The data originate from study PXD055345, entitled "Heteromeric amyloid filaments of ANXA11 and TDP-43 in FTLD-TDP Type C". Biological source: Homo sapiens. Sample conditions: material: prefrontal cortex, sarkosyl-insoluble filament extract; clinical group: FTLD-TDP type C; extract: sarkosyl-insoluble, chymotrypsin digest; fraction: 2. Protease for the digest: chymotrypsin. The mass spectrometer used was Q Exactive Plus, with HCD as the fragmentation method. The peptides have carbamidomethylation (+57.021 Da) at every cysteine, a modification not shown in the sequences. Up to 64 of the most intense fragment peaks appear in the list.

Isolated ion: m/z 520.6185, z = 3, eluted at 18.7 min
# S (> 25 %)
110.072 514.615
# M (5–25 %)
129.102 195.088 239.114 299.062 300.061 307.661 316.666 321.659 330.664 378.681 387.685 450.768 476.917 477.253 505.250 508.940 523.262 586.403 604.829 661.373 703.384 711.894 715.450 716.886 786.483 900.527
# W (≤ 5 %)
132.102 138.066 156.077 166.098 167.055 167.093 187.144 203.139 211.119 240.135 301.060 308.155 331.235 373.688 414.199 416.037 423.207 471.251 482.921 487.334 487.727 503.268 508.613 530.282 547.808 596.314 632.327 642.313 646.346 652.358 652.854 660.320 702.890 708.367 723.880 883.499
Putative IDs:
1) HTINGHNAEVRKAL | very high
Modifications: none
Molecular formula: C66H110N24O20
Theoretical neutral mass: 1558.8328 Da
Matched intensity: 74%
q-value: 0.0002
Protein match: Heterogeneous nuclear ribonucleoproteins A2/B1 (HNRNPA2B1, P22626)
Residues: 175-188
Residues the ladder does not order: none
Matched peaks: 110.072 is Imm-H, 514.615 is precursor-H2O 3+, 900.527 is y8, 786.483 is y7, 711.894 is y13 2+, 239.114 is b2, 715.450 is y6, 330.664 is b6 2+, 586.403 is y5, 387.685 is b7 2+, 378.681 is b7-H2O 2+, 661.373 is y12 2+, 523.262 is b5, 604.829 is y11 2+, 703.384 is y13-NH3 2+, 195.088 is internal GH, 505.250 is b5-H2O, 450.768 is y8 2+, 321.659 is b6-H2O 2+, 423.207 is b8 2+, 596.314 is y11-NH3 2+, 883.499 is y8-NH3, 414.199 is b8-H2O 2+, 547.808 is y10 2+, 132.102 is y1, 660.320 is b6, 642.313 is b6-H2O, 487.334 is y4, 487.727 is b9 2+, 652.854 is y12-NH3 2+, 211.119 is a2, 652.358 is y12-H2O 2+, 632.327 is a6, 331.235 is y3, 702.890 is y13-H2O 2+, 167.093 is internal GH-CO, 203.139 is y2